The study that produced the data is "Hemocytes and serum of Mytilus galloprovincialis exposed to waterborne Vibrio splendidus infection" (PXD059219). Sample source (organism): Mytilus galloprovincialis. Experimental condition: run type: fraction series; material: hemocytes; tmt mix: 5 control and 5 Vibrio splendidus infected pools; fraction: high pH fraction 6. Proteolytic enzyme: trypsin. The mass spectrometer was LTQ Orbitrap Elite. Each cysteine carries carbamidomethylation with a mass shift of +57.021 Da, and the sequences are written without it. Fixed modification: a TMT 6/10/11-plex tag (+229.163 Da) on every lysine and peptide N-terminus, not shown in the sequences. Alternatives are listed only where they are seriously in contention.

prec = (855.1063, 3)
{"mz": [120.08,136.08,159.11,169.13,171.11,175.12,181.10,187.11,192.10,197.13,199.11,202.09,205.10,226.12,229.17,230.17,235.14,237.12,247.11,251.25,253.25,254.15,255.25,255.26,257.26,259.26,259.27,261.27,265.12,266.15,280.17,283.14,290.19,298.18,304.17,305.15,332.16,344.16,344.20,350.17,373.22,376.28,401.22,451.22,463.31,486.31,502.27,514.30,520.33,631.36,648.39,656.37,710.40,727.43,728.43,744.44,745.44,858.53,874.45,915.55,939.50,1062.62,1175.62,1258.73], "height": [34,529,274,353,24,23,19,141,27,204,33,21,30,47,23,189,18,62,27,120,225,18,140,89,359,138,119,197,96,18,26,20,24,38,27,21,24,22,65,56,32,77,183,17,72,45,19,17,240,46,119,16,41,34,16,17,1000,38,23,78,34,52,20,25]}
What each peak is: y(1) +R at 175.12, y(5)++ at 280.17, y(6) +P at 656.37, y(8) +PW at 939.50, b(6) at 874.45, imm(Y) at 136.08, tag ion at 230.17
Top candidate: TNINSDLCSAYRPWPEAAIR
Match confidence: fairly confident, 90%
Modified residues: only the fixed ones; Elemental formula: C109[13C]4H176N31[15N]O34S; Share of listed intensity explained: 14%; Backbone bonds with an ion: 5 of 19; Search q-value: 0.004; From protein: Amine oxidase domain-containing protein (MGAL_10B084711, A0A8B6G0H6); Taxon: Mytilus galloprovincialis; Observed mass: 2562.297 Da; Order not fixed by the main ion series: T1-D6, L7-R12, P13-W14, E16-I19